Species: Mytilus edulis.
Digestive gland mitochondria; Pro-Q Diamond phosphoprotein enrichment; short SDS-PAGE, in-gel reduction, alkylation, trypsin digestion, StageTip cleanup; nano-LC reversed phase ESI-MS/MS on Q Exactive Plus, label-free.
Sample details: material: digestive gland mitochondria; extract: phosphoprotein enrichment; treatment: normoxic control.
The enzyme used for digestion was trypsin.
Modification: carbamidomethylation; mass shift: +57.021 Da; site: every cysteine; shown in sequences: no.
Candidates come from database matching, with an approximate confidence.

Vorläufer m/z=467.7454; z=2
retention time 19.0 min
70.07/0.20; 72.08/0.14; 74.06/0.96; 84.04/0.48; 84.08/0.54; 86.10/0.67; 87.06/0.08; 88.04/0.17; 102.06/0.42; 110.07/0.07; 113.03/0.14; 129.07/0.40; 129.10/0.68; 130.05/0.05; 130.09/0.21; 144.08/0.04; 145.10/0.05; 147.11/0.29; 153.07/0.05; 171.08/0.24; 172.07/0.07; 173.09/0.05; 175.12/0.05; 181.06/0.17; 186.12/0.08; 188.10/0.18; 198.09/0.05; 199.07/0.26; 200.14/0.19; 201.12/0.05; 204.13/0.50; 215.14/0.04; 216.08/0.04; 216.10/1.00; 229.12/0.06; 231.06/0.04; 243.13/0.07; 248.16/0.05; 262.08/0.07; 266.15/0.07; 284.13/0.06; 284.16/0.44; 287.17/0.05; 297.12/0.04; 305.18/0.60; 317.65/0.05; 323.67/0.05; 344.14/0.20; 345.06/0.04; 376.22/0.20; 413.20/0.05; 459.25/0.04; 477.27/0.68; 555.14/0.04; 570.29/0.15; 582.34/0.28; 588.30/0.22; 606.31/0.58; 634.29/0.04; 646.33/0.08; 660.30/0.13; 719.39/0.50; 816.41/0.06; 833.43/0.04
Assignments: 147.11 (y1); 204.13 (y2); 305.18 (y3); 376.22 (y4); 477.27 (y5); 606.31 (y6); 719.39 (y7); 833.43 (y8); 216.10 (b2); 129.10 (y1-H2O); 130.09 (y1-NH3); 186.12 (y2-H2O); 287.17 (y3-H2O); 459.25 (y5-H2O); 588.30 (y6-H2O); 816.41 (y8-NH3); 198.09 (b2-H2O); 199.07 (b2-NH3); 74.06 (a1); 188.10 (a2); 145.10 (int TA-CO); 173.09 (int TA); 215.14 (int IE-CO); 243.13 (int IE); 84.04 (imm. E-H2O); 84.08 (imm. K-NH3); 86.10 (imm. L/I); 87.06 (imm. N); 102.06 (imm. E)
Putative IDs:
- TNIETATGK	secure, 99%
Chemical formula: C38H67N11O16
Precursor error: -0.5 ppm
Source protein: PLIN2 (MEDL_52588, A0A8S3UGE5)
Location: 215-223